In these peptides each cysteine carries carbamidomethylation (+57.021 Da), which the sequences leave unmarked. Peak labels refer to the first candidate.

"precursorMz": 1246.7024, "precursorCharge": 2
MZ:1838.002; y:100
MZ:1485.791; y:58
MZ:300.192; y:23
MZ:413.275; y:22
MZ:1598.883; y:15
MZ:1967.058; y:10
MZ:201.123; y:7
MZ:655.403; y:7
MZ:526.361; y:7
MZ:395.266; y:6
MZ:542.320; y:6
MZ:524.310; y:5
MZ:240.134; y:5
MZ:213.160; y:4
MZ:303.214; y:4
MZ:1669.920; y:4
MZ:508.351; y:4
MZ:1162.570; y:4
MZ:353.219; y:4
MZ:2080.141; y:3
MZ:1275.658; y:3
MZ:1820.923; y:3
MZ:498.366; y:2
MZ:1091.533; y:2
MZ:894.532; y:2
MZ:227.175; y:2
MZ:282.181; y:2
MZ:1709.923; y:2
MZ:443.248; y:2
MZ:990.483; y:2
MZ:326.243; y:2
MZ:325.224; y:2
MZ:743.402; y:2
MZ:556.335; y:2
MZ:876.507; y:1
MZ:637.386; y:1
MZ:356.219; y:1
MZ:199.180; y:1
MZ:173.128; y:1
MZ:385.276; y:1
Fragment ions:
303.214 → y2
990.483 → y8
1091.533 → y9
1162.570 → y10
1275.658 → y11
1485.791 → y13
743.402 → y13^2
1598.883 → y14
1669.920 → y15
1838.002 → y17
1967.058 → y18
2080.141 → y19
201.123 → b2
300.192 → b3
413.275 → b4
526.361 → b5
655.403 → b6
894.532 → b9
282.181 → b3-H2O
395.266 → b4-H2O
508.351 → b5-H2O
637.386 → b6-H2O
876.507 → b9-H2O
173.128 → a2
498.366 → a5
199.180 → int. LL-CO
213.160 → int. LV
227.175 → int. LL
240.134 → int. PAA
326.243 → int. LVL
353.219 → int. PAAL
356.219 → int. LLE
First choice: SLVLLEPAALPLLATSQVEEDRK (confidence 99%)
Elemental formula: C111H190N28O36
Calculated monoisotopic mass: 2491.3898 Da
Error: +0.2 ppm
Matched intensity: 94%
Cleavages seen: 13 of 22
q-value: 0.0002
Protein: Putative Alpha/beta hydrolase fold (NVIE_007160, A0A060HI25)
Position in protein: 129-151
Species: Nitrososphaera viennensis

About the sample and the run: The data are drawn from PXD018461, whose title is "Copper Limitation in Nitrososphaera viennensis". The sample was prepared from Nitrososphaera viennensis EN76. The sample: strain: EN76; material: cells; treatment: copper limitation (TETA chelator); time: 13 days; extract: TRIzol protein extract. The digest was prepared with trypsin. Measurements were performed with Q Exactive Plus as the instrument. Fragment m/z values are singly charged equivalents where a charge could be assigned, and as recorded otherwise.